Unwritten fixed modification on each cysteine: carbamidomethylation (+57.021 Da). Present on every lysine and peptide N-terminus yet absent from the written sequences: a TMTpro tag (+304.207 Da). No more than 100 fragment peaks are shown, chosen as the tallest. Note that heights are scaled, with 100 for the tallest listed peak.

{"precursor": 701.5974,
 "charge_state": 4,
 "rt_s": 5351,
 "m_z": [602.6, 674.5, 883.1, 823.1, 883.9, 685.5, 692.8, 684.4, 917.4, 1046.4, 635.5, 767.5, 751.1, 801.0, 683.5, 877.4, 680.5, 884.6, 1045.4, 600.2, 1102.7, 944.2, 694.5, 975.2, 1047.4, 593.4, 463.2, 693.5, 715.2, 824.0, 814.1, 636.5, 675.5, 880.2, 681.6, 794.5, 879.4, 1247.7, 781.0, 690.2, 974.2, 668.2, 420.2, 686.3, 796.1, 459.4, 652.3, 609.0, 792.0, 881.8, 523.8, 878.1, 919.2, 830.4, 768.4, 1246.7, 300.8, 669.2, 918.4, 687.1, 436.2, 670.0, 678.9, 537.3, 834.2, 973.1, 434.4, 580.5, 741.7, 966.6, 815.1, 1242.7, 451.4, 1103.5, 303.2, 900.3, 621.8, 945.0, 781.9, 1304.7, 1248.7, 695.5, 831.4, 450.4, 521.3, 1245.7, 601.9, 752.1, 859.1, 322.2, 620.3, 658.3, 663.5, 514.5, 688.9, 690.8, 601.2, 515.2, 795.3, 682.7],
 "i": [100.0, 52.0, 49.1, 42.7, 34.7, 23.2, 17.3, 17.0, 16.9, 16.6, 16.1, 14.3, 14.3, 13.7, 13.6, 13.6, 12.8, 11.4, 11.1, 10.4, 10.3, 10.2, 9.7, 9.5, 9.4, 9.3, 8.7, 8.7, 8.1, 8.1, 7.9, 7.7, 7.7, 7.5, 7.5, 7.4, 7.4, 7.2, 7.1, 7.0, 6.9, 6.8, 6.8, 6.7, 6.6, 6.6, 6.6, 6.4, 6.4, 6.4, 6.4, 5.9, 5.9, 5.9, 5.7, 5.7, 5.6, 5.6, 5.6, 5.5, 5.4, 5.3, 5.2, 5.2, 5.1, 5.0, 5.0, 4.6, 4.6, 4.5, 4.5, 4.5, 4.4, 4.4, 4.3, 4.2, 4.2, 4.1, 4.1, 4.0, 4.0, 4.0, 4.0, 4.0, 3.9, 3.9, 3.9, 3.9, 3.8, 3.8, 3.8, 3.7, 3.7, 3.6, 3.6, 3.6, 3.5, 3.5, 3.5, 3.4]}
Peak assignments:
303.2  y2 +QR
463.2  y3 +C
600.2  y4 +H
715.2  y5 +D
830.4  y6 +D
917.4  y7 +S
1046.4  y8 +E
609.0  y10^2 +GI
652.3  y11^2 +S
801.0  y14^2 +PSI
420.2  b1 +D
521.3  b2 +T
684.4  b3 +Y
602.6  b5^2 +SK
694.5  b7^2 +PS
751.1  b8^2 +I
823.1  b10^2 +SG
944.2  b12^2 +IE
1045.4  b14^2 +SD
1102.7  b15^2 +D
877.4  b18^3 +HCQ
601.2  y4 isotope
831.4  y6 isotope
918.4  y7 isotope
1047.4  y8 isotope
ID: DTYSKPSISGIESDDHCQR, 0.99
Modified residues: only the fixed ones
Molecular formula: C105[13C]14H189N29[15N]4O42S
Calculated mass: 2802.3740 Da
Precursor mass error: -4.8 ppm
Backbone bonds with an ion: 16 of 18
Measured neutral mass: 2802.360 Da
Residues the ladder does not order: S4-K5, P6-S7

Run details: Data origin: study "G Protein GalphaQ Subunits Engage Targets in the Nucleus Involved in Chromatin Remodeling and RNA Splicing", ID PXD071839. The sample was prepared from Homo sapiens. Recorded for this sample: strain: HEK293A; material: cells; extract: streptavidin pulldown of biotinylated proteins; multiplexed conditions: Galphaq(Q209L)-TurboID, Galphaq(wild type)-TurboID, TurboID-CaaX control. Enzyme used for proteolysis: trypsin. Setup: Orbitrap Fusion, CID. Fragment tolerance: 0.5 m/z.